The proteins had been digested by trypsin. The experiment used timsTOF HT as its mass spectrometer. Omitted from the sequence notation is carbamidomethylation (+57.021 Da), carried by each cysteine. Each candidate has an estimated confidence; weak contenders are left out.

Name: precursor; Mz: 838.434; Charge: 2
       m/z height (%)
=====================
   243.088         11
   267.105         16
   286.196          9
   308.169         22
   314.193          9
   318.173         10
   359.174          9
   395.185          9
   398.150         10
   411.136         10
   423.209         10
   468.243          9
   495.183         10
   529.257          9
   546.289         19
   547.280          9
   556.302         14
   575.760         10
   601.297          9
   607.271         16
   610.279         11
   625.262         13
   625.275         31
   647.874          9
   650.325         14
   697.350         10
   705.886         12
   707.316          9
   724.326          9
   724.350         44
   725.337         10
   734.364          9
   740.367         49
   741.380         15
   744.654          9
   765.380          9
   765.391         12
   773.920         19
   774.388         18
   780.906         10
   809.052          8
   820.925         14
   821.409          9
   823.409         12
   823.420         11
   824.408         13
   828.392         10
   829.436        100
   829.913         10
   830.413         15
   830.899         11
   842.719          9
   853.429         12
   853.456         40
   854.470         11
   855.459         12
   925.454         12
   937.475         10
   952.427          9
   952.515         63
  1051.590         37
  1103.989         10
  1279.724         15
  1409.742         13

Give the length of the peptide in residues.
It has 15 residues.

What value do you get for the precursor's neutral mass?
Using (m/z − 1.00728) × 2, the mass is 1674.853 Da.

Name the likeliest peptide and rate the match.
EHMNLVVIGHIDNGK
Confidence in the match: near certain

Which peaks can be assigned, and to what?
[(318.173, "y3"), (546.289, "y5"), (740.367, "y7"), (853.456, "y8"), (952.515, "y9"), (1051.590, "y10"), (1409.742, "y13"), (773.920, "y14++"), (267.105, "b2"), (398.150, "b3"), (625.275, "b5"), (724.350, "b6"), (823.409, "b7"), (765.380, "b14++"), (529.257, "y5-NH3"), (468.243, "y9-NH3++"), (765.391, "y14-NH3++"), (607.271, "b5-H2O"), (707.316, "b6-NH3"), (829.436, "parent-H2O++"), (829.913, "parent-NH3++"), (308.169, "IGH internal"), (359.174, "MNL internal"), (830.413, "parent-NH3++ isotope")]

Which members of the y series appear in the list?
y3, y5, y7, y8, y9, y10, y13 and y14.